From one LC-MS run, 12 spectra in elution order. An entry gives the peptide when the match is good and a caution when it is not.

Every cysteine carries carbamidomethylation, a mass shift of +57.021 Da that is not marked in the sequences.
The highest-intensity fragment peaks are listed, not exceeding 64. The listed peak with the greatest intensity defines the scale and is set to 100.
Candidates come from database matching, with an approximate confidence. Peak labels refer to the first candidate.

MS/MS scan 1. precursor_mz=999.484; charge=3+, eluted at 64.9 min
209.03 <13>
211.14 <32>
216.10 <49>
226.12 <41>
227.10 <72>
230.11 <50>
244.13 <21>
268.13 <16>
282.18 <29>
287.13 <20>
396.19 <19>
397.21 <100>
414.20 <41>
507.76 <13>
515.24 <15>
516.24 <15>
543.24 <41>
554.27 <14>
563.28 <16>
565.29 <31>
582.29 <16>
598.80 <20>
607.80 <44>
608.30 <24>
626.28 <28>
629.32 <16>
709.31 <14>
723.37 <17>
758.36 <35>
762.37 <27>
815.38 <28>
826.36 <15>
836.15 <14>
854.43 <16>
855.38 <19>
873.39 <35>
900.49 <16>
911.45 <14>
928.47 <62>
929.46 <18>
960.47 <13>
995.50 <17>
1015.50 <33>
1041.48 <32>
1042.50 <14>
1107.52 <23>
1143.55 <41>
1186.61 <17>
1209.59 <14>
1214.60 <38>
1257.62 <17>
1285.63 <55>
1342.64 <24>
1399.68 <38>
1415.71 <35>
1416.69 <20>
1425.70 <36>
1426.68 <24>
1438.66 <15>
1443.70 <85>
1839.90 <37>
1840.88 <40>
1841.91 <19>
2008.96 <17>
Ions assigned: 211.14 (internal PL) | 216.10 (internal SQ) | 226.12 (y2-H2O) | 227.10 (y2-NH3) | 230.11 (internal TQ) | 244.13 (y2) | 282.18 (internal PLA) | 287.13 (internal SQA) | 397.21 (internal PLAD) | 414.20 (internal PTSQ) | 516.24 (internal TREE) | 543.24 (internal PTSQE) | 563.28 (b10-H2O(2+)) | 565.29 (internal PLADPA) | 582.29 (internal PAPTSQ) | 598.80 (b11-H2O(2+)) | 607.80 (b11(2+)) | 629.32 (b5) | 758.36 (b6) | 762.37 (b15-NH3(2+)) | 815.38 (b7) | 854.43 (b17-NH3(2+)) | 873.39 (y8-H2O) | 911.45 (b8-NH3) | 928.47 (b8) | 960.47 (b19-NH3(2+)) | 995.50 (b20-H2O(2+)) | 1015.50 (b9) | 1041.48 (y10-H2O) | 1143.55 (b10) | 1214.60 (b11) | 1285.63 (b12) | 1342.64 (b13) | 1425.70 (b14-H2O) | 1426.68 (b14-NH3) | 1438.66 (y14-NH3) | 1443.70 (b14) | 1839.90 (b18)
Best match: LTREEEGLSQAAGTPLADPAPTSQETTQP as its M+1 isotope
Reliability: 90%
Intensity explained: 72%

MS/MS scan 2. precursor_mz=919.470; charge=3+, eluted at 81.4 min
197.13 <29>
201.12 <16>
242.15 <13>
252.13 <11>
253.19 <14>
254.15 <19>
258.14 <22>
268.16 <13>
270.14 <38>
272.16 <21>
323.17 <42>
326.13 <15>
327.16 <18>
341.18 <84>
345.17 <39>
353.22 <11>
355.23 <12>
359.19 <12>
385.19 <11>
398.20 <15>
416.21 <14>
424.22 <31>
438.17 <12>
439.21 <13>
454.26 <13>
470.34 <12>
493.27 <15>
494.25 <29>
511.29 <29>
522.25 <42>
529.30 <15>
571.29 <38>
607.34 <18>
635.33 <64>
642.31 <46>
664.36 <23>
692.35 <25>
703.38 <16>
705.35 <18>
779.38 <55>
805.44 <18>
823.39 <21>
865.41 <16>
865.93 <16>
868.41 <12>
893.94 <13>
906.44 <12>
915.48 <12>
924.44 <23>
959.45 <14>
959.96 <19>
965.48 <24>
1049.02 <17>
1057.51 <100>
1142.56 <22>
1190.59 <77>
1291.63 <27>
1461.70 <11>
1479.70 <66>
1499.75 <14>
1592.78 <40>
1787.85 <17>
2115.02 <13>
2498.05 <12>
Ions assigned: 197.13 (internal PV) | 201.12 (internal IS) | 254.15 (b3-H2O) | 258.14 (internal SIG) | 268.16 (internal GIP) | 272.16 (b3) | 326.13 (internal MGH) | 327.16 (internal TPQ) | 341.18 (b4-H2O) | 345.17 (internal SSIG) | 359.19 (b4) | 424.22 (y4) | 439.21 (internal MGHL) | 454.26 (b5-H2O) | 511.29 (b6-H2O) | 522.25 (internal PVMGH) | 529.30 (b6) | 571.29 (y5) | 635.33 (internal PVMGHL) | 642.31 (y6) | 779.38 (y7) | 865.41 (y16(2+)) | 893.94 (y17(2+)) | 959.45 (y18(2+)) | 959.96 (y18(2+) iso1) | 965.48 (y9) | 1049.02 (b21-NH3(2+)) | 1057.51 (y20(2+)) | 1142.56 (y22(2+)) | 1190.59 (y11) | 1291.63 (y12) | 1461.70 (y14-H2O) | 1479.70 (y14) | 1592.78 (y15)
Best match: AISSIGIPVMGHLGMTPQSVHAFGGYK as its M+1 isotope
Reliability: 99%
Intensity explained: 68%

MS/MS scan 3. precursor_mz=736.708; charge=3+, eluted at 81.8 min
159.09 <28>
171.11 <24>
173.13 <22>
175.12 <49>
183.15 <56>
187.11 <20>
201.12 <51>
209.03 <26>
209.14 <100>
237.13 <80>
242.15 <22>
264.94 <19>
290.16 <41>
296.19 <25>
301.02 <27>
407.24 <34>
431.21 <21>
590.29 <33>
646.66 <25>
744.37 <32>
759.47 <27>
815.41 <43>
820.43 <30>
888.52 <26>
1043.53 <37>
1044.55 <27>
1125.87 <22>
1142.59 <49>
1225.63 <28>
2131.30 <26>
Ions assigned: 159.09 (imm. W) | 171.11 (internal VA) | 175.12 (y1) | 209.14 (a2) | 237.13 (b2) | 242.15 (internal IGA) | 290.16 (b3-H2O) | 407.24 (b4) | 590.29 (y4-NH3) | 744.37 (y5) | 815.41 (y6) | 820.43 (b9) | 1043.53 (y8) | 1142.59 (y9) | 1225.63 (y10-CH4SO)
Best match: HVAVIGAGDVM[Oxidation]VDIAHW[Dioxidation]LTR
Reliability: 35%

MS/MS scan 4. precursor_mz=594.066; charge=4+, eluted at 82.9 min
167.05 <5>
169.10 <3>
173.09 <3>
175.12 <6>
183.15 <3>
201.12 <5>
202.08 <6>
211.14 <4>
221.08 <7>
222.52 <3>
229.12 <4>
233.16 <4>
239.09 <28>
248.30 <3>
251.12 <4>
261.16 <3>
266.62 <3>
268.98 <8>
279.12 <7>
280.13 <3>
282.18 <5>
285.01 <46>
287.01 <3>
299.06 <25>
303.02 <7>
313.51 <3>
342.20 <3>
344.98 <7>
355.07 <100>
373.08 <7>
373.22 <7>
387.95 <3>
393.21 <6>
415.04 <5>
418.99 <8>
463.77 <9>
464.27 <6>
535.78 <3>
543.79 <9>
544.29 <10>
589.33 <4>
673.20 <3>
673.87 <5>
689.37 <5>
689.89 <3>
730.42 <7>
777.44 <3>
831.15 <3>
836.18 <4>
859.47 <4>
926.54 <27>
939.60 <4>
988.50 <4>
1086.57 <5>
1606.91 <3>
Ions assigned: 173.09 (a2) | 175.12 (y1) | 280.13 (b3-H2O) | 373.22 (y3) | 393.21 (b4-H2O) | 463.77 (y8(2+)) | 543.79 (y9(2+)) | 544.29 (y9(2+) iso1) | 673.87 (y11(2+)) | 730.42 (y6) | 926.54 (y8) | 1086.57 (y9)
Best match: EAPLAISNVMFLCPVTQKPTR as its M+1 isotope
Reliability: 90%
Intensity explained: 21%

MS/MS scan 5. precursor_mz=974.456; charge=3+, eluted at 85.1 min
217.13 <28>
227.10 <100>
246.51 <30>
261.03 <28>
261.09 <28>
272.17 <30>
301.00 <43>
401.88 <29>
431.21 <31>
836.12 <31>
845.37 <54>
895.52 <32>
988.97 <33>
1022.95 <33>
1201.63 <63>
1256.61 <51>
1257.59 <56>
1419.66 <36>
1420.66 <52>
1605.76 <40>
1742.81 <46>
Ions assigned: 261.09 (b2) | 845.37 (y7) | 988.97 (y17(2+)) | 1257.59 (y23-NH3(2+)) | 1605.76 (y14) | 1742.81 (y15)
Best match: EMEAALALDPHHADALNYLGYSYAER as its M+1 isotope
Reliability: 60%

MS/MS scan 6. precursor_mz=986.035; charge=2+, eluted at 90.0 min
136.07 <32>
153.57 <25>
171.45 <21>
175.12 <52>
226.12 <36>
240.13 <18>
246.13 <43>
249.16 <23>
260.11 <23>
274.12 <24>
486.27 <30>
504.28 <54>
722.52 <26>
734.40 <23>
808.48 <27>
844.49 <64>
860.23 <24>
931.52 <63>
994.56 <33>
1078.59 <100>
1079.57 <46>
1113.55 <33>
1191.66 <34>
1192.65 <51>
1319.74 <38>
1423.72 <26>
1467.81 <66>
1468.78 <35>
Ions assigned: 175.12 (y1) | 486.27 (b4-H2O) | 504.28 (b4) | 844.49 (y8) | 931.52 (y9) | 1078.59 (y10) | 1319.74 (y12)
Best match: IDKFFQIFSPSGTITIR as its M+1 isotope
Reliability: 85%
Intensity explained: 38%

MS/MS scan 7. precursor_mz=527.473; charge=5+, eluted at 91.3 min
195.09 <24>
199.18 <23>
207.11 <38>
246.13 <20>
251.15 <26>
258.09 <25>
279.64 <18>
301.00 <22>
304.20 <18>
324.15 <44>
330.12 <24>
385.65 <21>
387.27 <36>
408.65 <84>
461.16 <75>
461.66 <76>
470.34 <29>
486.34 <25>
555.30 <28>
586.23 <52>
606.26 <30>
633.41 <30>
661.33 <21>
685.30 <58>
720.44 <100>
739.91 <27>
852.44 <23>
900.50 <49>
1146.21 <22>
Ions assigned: 324.15 (b2) | 586.23 (b4) | 685.30 (b5) | 852.44 (y15-NH3(2+)) | 900.50 (y8)
Best match: HWFDVVQDQDLVHLGHAALLYR as its M+1 isotope
Reliability: 60%

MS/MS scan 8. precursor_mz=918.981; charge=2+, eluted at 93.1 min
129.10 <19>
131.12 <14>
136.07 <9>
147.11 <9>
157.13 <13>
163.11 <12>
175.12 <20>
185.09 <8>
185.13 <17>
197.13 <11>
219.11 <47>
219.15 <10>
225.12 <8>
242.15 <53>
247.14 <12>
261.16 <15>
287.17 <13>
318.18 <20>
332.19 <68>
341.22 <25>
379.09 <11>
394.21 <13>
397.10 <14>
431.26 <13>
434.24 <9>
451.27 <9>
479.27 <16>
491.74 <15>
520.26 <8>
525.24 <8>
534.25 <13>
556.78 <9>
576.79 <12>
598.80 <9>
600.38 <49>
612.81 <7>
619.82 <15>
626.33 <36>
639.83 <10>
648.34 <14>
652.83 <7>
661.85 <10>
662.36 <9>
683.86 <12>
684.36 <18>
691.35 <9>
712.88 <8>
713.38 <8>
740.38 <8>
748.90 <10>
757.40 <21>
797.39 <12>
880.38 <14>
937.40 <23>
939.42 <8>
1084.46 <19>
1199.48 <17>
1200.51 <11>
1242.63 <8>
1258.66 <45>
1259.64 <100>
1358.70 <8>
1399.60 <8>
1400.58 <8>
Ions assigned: 175.12 (y1) | 219.11 (b2) | 332.19 (b3) | 431.26 (internal ALFV) | 451.27 (a4) | 479.27 (b4) | 600.38 (y5) | 1259.64 (y12) | 1358.70 (y13)
Best match: FALFVPSGTMAN[Deamidated]QLAIR
Reliability: 70%

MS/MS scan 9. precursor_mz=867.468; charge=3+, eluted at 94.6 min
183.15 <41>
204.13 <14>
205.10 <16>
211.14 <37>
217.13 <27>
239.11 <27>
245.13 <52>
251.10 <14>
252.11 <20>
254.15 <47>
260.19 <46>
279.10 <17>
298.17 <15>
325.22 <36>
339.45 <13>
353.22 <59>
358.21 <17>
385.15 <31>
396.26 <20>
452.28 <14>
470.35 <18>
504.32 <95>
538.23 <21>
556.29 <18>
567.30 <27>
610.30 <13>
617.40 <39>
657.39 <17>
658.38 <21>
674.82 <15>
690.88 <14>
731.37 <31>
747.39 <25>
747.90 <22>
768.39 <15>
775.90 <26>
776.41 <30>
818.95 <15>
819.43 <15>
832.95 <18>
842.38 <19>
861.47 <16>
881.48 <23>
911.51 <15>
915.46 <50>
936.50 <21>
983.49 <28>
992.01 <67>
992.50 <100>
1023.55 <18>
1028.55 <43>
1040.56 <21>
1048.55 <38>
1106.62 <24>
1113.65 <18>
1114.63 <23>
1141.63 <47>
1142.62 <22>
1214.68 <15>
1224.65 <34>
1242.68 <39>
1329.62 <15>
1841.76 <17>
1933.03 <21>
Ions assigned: 204.13 (y3(2+)) | 260.19 (y2) | 298.17 (internal PSL) | 358.21 (internal LPF) | 504.32 (y4) | 567.30 (b5-NH3) | 617.40 (y5) | 747.39 (b13(2+)) | 768.39 (b7) | 775.90 (b14(2+)) | 776.41 (b14(2+) iso1) | 861.47 (precursor-NH3(3+)) | 881.48 (b8) | 936.50 (y8) | 983.49 (b18-NH3(2+)) | 992.01 (b18(2+)) | 992.50 (b18(2+) iso1) | 1028.55 (b9) | 1048.55 (b19(2+)) | 1106.62 (y10) | 1141.63 (b10) | 1214.68 (a11) | 1224.65 (b11-H2O) | 1242.68 (b11)
Best match: LAQDRPSLFITHNGLGFDLPFIK as its M+1 isotope
Reliability: 99%
Intensity explained: 47%

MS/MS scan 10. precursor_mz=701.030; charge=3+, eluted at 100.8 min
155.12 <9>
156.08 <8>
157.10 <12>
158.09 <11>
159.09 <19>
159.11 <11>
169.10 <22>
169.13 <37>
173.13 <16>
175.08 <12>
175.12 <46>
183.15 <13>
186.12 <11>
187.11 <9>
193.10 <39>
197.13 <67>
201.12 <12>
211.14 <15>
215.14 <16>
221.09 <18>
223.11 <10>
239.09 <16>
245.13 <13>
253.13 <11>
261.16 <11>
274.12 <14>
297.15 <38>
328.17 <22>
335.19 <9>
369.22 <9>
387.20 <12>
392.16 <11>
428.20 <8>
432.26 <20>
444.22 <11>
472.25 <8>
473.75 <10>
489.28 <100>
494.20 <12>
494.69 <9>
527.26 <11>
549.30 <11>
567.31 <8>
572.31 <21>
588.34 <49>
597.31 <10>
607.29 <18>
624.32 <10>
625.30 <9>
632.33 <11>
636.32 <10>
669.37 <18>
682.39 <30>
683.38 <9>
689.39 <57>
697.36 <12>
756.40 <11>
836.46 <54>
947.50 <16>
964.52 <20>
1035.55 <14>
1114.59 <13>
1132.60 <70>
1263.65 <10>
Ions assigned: 157.10 (internal VG) | 158.09 (y1-NH3) | 169.10 (internal PA) | 169.13 (internal PV-CO) | 173.13 (internal TV-CO) | 175.12 (y1) | 183.15 (internal LP-CO) | 193.10 (a2) | 197.13 (internal PV) | 201.12 (internal TV) | 211.14 (internal LP) | 221.09 (b2) | 245.13 (y2-NH3) | 261.16 (internal FL) | 297.15 (internal PAQ) | 432.26 (y4) | 444.22 (internal PAQF) | 472.25 (y5-NH3) | 473.75 (y9-H2O(2+)) | 489.28 (y5) | 494.20 (b5-H2O) | 588.34 (y6) | 607.29 (b6-H2O) | 689.39 (y7) | 836.46 (y8) | 947.50 (y9-NH3) | 964.52 (y9) | 1035.55 (y10) | 1114.59 (y11-H2O) | 1132.60 (y11)
Best match: GYGSFLPVM[Oxidation]PAQFTVGGLSR as its M+1 isotope
Reliability: 80%
Other possibilities: GYGSFLP[Oxidation]VMPAQFTVGGLSR as its M+1 isotope (10%)
The doubt is over which residue is modified.

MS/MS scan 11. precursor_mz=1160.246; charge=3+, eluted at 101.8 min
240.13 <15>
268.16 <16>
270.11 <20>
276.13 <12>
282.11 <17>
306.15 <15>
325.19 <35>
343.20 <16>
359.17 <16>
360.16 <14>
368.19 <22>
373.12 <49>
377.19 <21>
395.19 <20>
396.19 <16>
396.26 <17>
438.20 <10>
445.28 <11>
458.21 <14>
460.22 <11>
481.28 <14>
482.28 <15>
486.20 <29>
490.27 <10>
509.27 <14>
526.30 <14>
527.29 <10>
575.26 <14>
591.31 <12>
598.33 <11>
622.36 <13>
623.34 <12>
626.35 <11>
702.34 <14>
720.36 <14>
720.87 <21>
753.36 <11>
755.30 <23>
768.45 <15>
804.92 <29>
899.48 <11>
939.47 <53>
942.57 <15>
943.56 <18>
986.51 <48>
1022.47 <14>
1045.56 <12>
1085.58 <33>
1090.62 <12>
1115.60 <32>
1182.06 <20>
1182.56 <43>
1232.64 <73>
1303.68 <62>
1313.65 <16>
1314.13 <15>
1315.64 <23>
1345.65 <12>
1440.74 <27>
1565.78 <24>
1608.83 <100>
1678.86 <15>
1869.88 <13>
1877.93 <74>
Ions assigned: 268.16 (internal PAV) | 270.11 (internal PGD) | 276.13 (internal QF) | 306.15 (internal PAH) | 325.19 (b3-H2O) | 343.20 (b3) | 373.12 (internal PDC) | 396.26 (internal KPAV) | 438.20 (internal PGDPA) | 486.20 (internal PDCI) | 490.27 (b4) | 575.26 (internal PGDPAH) | 591.31 (b5) | 598.33 (y4) | 702.34 (b6-H2O) | 720.36 (b6) | 720.87 (y12(2+)) | 804.92 (y14(2+)) | 899.48 (y7) | 939.47 (y17(2+)) | 986.51 (y8) | 1085.58 (y9) | 1115.60 (b10) | 1182.06 (y21(2+)) | 1182.56 (y21(2+) iso1) | 1232.64 (y10) | 1303.68 (y11) | 1315.64 (y24(2+)) | 1440.74 (y12) | 1608.83 (y14) | 1869.88 (b17) | 1877.93 (y17)
Best match: ITQFTEKPAVPDCIPGDPAHAFVSMGIYLFR as its M+1 isotope
Reliability: 99%
Intensity explained: 67%

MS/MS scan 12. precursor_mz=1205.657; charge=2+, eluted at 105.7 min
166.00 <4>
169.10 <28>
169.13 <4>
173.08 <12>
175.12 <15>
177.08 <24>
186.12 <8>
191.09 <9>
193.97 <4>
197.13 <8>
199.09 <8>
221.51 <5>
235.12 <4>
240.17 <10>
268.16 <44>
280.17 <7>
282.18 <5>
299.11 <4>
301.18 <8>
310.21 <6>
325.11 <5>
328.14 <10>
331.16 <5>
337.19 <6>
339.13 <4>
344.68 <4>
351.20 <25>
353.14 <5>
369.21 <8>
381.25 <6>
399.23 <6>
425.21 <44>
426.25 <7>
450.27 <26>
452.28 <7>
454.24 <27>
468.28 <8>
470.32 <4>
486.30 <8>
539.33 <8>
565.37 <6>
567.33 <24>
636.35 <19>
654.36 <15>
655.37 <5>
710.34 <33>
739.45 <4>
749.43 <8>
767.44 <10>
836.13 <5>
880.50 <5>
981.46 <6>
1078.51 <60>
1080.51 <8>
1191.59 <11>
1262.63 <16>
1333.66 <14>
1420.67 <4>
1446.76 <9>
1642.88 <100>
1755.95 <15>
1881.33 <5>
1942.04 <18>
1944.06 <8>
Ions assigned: 169.10 (internal PA) | 169.13 (internal PV-CO) | 175.12 (y1) | 197.13 (internal PV) | 268.16 (internal PAV) | 280.17 (b3-H2O) | 282.18 (internal LPA) | 310.21 (internal LPV) | 351.20 (b4-H2O) | 369.21 (b4) | 381.25 (internal LPAV) | 425.21 (y3) | 450.27 (b5-H2O) | 452.28 (internal PVLAA) | 454.24 (internal PAVW) | 468.28 (b5) | 565.37 (internal PVLAAL) | 567.33 (internal PAVWL) | 636.35 (b6-H2O) | 654.36 (b6) | 710.34 (y6) | 739.45 (a7) | 749.43 (b7-H2O) | 767.44 (b7) | 981.46 (y9) | 1078.51 (y10) | 1191.59 (y11) | 1262.63 (y12) | 1333.66 (y13) | 1446.76 (y14) | 1642.88 (y16) | 1755.95 (y17) | 1942.04 (y18)
Best match: SLPAVWLPVLAALPGVDAVDSYR as its M+1 isotope
Reliability: 99%
Intensity explained: 75%

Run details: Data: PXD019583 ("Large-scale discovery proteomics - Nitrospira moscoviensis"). The sample comes from Nitrospira moscoviensis. Sample conditions: run type: fraction series; strain: M-1; genome: NZ_CP011801.1; material: cells; medium: NOB mineral salts medium with nitrite; setting: membrane bioreactor, steady state; extract: soluble protein fraction, high pH reversed-phase fractionated; fraction: high pH fraction 8. Cleaved with trypsin. Mass spectrometer used: Q Exactive.